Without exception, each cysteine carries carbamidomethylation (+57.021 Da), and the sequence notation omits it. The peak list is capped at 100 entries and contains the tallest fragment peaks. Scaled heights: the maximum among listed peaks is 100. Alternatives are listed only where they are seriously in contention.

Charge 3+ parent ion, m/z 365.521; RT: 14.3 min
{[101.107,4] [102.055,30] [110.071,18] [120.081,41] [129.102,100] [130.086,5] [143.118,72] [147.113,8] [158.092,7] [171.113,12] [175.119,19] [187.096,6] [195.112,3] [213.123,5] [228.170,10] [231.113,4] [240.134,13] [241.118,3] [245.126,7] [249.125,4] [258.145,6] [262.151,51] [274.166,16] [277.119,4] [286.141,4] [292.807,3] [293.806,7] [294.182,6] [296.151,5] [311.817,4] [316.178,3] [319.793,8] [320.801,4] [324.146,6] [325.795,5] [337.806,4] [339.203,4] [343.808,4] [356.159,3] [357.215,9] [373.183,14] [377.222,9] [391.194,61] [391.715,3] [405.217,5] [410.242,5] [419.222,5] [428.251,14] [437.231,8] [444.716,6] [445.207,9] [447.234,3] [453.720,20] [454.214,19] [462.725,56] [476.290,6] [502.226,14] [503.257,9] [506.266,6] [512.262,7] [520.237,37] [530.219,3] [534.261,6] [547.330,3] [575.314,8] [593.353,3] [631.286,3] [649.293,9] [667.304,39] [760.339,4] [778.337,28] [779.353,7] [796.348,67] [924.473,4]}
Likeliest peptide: AVKQ[Deamidated]FEESR [0.99]
PTMs: deamidation on Q4
Molecular formula: C47H75N13O17
Matched intensity: 68%
Protein's organism: Homo sapiens
Precursor neutral mass: 1093.541 Da
Peak labels: 101.11 -> imm. K, 102.06 -> imm. E, 120.08 -> imm. F, 143.12 -> a2, 158.09 -> y1-NH3, 171.11 -> b2, 175.12 -> y1, 187.10 -> y3-H2O^2+, 228.17 -> internal VK, 245.13 -> y2-NH3, 249.13 -> internal Q[Deamidated]F-CO, 258.15 -> internal KQ[Deamidated], 262.15 -> y2, 277.12 -> internal Q[Deamidated]F, 357.22 -> internal VKQ[Deamidated], 373.18 -> y3-H2O, 391.19 -> y3, 405.22 -> internal KQ[Deamidated]F, 410.24 -> b4-H2O, 428.25 -> b4, 453.72 -> y7-H2O^2+, 454.21 -> y7-NH3^2+, 462.73 -> y7^2+, 502.23 -> y4-H2O, 503.26 -> y8-H2O^2+, 512.26 -> y8^2+, 520.24 -> y4, 534.26 -> internal KQ[Deamidated]FE, 575.31 -> b5, 649.29 -> y5-H2O, 667.30 -> y5, 778.34 -> y6-H2O, 796.35 -> y6

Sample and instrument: The sample under study is from Homo sapiens. The protein sample was treated with trypsin for digestion. Fragmented using HCD.